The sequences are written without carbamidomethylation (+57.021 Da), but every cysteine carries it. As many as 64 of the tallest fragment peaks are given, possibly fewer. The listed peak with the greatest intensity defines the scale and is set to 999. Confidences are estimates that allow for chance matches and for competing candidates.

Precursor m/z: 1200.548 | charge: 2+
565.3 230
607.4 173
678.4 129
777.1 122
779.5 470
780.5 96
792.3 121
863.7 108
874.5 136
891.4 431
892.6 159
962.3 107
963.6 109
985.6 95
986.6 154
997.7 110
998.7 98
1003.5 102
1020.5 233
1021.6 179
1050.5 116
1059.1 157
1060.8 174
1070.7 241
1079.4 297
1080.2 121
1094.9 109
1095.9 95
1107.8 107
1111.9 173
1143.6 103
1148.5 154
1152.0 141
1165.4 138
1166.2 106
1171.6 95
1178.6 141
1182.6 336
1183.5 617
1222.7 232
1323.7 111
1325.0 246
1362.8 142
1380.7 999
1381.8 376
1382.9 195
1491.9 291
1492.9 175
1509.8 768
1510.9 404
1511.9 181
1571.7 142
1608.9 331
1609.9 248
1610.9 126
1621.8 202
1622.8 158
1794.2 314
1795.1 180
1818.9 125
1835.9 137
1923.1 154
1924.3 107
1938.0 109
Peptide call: DQYAEGQVEGTDDNVTLTSMVK, probability 0.99
Mods: none; Chemical formula: C99H158N26O41S; Calculated mass: 2399.0798 Da; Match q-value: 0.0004; From protein: ABC transporter guanosine-binding protein NupN (nupN, O05252); Residues: 262-283; Observed mass: 2399.081 Da; Residues the ladder does not order: D1-Q2, G6-Q7, D13-V15, T18-K22
Peak labels: y(5) = 565.3, y(6) = 678.4, y(7) = 779.5, y(10) = 1107.8, y(11) = 1222.7, y(12) = 1323.7, y(13) = 1380.7, y(14) = 1509.8, y(15) = 1608.9, y(17) = 1794.2, y(18) = 1923.1, y(18)²⁺ = 962.3, y(19)²⁺ = 997.7, y(20)²⁺ = 1079.4, b(5) = 607.4, b(7) = 792.3, b(8) = 891.4, b(9) = 1020.5, b(11) = 1178.6, b(15) = 1621.8, b(17) = 1835.9, y(13)-H2O = 1362.8, b(8)-NH3 = 874.5, b(9)-NH3 = 1003.5, b(17)-NH3 = 1818.9, y(7) 13C = 780.5, b(9) 13C = 1021.6, y(13) 13C = 1381.8, y(14) 13C = 1510.9, y(15) 13C = 1609.9, b(15) 13C = 1622.8, y(17) 13C = 1795.1

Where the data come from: The analysed material came from Bacillus subtilis subsp. subtilis str. 168. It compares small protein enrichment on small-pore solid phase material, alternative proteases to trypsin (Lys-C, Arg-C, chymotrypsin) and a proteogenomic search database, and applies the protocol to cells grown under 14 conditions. Sample conditions: strain: 168 trp+; material: cells (intracellular proteins); extract: Lys-C digest; method: LTQ Orbitrap Elite, CID. The protease used was trypsin. Note that fragmentation was by CID. Low-resolution MS/MS; allow 0.5 m/z on fragment masses.